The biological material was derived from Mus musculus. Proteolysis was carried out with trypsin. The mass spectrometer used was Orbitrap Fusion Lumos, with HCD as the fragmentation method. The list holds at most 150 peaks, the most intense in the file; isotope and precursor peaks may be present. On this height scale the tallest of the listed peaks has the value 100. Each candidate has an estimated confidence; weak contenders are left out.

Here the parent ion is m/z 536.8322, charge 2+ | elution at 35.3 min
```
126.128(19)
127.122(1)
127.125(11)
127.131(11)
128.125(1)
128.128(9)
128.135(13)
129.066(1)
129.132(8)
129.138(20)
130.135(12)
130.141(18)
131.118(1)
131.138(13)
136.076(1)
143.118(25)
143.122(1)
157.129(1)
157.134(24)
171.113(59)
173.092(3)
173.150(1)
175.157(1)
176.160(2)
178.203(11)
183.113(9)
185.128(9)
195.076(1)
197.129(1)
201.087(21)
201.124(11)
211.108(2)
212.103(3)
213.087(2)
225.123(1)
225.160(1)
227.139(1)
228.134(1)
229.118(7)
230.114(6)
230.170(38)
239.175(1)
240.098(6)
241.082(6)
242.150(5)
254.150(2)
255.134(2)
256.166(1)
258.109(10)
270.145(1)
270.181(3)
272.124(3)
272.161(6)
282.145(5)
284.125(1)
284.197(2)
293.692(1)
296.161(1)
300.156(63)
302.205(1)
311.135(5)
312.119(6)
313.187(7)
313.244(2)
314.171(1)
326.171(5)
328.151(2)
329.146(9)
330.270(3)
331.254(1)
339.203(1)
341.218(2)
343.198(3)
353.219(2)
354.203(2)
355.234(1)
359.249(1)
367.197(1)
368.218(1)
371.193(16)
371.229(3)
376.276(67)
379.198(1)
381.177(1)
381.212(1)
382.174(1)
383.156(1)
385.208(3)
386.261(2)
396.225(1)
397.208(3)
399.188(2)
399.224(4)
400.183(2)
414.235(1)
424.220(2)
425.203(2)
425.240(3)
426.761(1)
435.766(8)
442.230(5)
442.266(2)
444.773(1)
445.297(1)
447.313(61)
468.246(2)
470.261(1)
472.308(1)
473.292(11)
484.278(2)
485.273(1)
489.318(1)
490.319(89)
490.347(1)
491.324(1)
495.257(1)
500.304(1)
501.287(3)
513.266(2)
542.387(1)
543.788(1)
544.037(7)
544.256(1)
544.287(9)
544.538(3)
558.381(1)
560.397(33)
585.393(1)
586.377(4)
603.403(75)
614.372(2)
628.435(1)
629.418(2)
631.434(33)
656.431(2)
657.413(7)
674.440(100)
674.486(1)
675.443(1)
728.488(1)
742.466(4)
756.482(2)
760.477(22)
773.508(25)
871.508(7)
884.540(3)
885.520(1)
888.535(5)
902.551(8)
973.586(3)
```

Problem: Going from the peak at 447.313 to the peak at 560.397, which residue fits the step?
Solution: A difference of 113.084 is observed; it matches leucine or isoleucine (L/I), residue mass 113.084.

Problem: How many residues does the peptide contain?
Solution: Residue count: 8.

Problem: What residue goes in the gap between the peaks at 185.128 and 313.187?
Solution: Gap 128.059: glutamine (Q), residue mass 128.059.

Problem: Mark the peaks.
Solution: y1+ = 376.276, y2+ = 447.313, y3+ = 560.397, y4+ = 631.434, y5+ = 760.477, y6+ = 888.535, y6++ = 444.773, b2+ = 185.128, b3+ = 313.187, b4+ = 442.230, b5+ = 513.266, y1-NH3+ = 359.249, y3-H2O+ = 542.387, y5-H2O+ = 742.466, y6-NH3+ = 871.508, y6-H2O++ = 435.766, b3-NH3+ = 296.161, b4-H2O+ = 424.220, b4-NH3+ = 425.203, b5-H2O+ = 495.257, a2+ = 157.134, a4+ = 414.235, a5+ = 485.273, internal-ALA = 256.166, internal-QEA-H2O = 311.135, internal-EAL = 314.171, internal-QEA = 329.146, internal-IQE = 371.193, internal-EALA = 385.208, tag ion = 230.170, reporter ion = 126.128, reporter ion = 127.122, reporter ion = 127.125, reporter ion = 127.131, reporter ion = 128.125, reporter ion = 128.128, reporter ion = 128.135, reporter ion = 129.132, reporter ion = 129.138, reporter ion = 130.135, reporter ion = 130.141, reporter ion = 131.138

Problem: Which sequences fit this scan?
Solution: AIQEALAK[TMT6plex] [0.99]